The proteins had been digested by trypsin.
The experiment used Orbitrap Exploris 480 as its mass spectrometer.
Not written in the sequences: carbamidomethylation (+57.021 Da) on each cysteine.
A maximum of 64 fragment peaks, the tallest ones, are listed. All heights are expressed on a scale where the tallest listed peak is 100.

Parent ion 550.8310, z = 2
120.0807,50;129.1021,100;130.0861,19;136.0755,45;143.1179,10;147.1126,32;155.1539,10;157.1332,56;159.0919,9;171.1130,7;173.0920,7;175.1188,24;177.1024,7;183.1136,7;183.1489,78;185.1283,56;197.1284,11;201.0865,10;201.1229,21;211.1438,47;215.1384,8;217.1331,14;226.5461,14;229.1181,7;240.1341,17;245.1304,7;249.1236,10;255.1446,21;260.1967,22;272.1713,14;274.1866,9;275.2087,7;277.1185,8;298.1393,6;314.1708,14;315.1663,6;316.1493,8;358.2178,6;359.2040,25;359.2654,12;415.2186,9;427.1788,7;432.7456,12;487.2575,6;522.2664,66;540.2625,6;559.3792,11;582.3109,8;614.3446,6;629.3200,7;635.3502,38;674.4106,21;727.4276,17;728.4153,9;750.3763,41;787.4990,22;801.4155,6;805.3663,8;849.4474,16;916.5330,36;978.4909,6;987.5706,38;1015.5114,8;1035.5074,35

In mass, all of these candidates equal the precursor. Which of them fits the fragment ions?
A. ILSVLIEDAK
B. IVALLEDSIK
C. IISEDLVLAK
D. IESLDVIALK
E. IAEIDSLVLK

IAEIDSLVLK, labeled E. The number of matched b and y ions is 2 for A, 3 for B, 2 for C, 3 for D and 11 for E.

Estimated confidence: 99%
Fragment annotation: 147.1126 -> y1; 260.1967 -> y2; 359.2654 -> y3; 559.3792 -> y5; 674.4106 -> y6; 787.4990 -> y7; 916.5330 -> y8; 987.5706 -> y9; 185.1283 -> b2; 314.1708 -> b3; 629.3200 -> b6; 129.1021 -> y1-H2O; 130.0861 -> y1-NH3; 157.1332 -> a2; 298.1393 -> internal IDS-H2O; 316.1493 -> internal IDS; 415.2186 -> internal DSLV